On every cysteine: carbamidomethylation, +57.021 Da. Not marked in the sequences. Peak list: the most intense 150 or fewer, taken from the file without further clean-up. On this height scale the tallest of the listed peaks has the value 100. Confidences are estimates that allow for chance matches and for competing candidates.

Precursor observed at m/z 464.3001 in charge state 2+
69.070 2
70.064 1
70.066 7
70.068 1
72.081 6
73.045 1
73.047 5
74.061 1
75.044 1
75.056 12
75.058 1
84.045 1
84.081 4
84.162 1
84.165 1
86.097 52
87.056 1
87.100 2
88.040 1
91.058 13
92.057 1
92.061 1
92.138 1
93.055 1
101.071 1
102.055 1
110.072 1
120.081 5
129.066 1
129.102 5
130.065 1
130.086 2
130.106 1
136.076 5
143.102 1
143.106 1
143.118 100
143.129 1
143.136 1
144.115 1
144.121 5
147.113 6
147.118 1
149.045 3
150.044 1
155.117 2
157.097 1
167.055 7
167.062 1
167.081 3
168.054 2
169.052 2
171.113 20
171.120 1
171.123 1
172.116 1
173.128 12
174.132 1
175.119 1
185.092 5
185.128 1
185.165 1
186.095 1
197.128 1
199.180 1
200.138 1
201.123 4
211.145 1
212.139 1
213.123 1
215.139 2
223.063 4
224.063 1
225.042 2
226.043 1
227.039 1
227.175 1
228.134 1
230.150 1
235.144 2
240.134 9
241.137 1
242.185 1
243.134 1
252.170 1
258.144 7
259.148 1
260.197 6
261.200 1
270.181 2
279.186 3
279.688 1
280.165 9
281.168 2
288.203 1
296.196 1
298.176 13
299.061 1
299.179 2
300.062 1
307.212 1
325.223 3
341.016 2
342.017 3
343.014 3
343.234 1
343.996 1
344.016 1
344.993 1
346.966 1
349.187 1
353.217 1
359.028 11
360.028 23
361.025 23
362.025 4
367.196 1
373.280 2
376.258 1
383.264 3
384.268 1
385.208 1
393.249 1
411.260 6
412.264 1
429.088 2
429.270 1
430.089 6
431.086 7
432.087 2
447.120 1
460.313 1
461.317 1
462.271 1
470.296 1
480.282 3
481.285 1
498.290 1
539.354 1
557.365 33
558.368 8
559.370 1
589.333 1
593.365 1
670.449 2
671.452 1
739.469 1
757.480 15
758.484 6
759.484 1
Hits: {"GISIPSILK": "99%"}
Modifications: none
Chemical formula: C43H78N10O12
Mass error: +6.0 ppm
Species: Roseburia intestinalis
Order not shown by the fragments: G1-I2
Peak identities: 147.113 -> y1; 260.197 -> y2; 373.280 -> y3; 460.313 -> y4; 557.365 -> y5; 279.186 -> y5 2+; 670.449 -> y6; 757.480 -> y7; 171.113 -> b2; 258.144 -> b3; 129.102 -> y1-H2O; 130.086 -> y1-NH3; 242.185 -> y2-H2O; 539.354 -> y5-H2O; 270.181 -> y5-H2O 2+; 739.469 -> y7-H2O; 240.134 -> b3-H2O; 353.217 -> b4-H2O; 143.118 -> a2; 230.150 -> a3; 157.097 -> int(PS-CO); 167.081 -> int(PS-H2O); 173.128 -> int(IS-CO); 185.092 -> int(PS); 199.180 -> int(IL-CO); 201.123 -> int(IS); 211.145 -> int(IP); 227.175 -> int(IL); 280.165 -> int(SIP-H2O); 298.176 -> int(SIP); 385.208 -> int(SIPS); 411.260 -> int(ISIP); 70.066 -> imm P; 84.081 -> imm K-NH3; 86.097 -> imm L/I; 87.100 -> imm L/I isotope; 130.106 -> y1-H2O isotope; 172.116 -> b2 isotope; 174.132 -> int(IS-CO) isotope; 186.095 -> int(PS) isotope; 241.137 -> b3-H2O isotope; 259.148 -> b3 isotope; 261.200 -> y2 isotope; 279.688 -> y5 2+ isotope; 281.168 -> int(SIP-H2O) isotope; 299.179 -> int(SIP) isotope; 412.264 -> int(ISIP) isotope; 461.317 -> y4 isotope; 558.368 -> y5 isotope; 559.370 -> y5 2nd isotope; 671.452 -> y6 isotope; 758.484 -> y7 isotope; 759.484 -> y7 2nd isotope

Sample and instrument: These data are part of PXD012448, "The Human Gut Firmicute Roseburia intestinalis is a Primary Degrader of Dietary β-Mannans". Species of origin: Roseburia intestinalis L1-82. The sample: strain: L1-82; genome: PRJNA30005; medium: YCFA with 0.5% glucose; time: mid-exponential phase. The peptides result from digestion with trypsin. Setup: Q Exactive, HCD.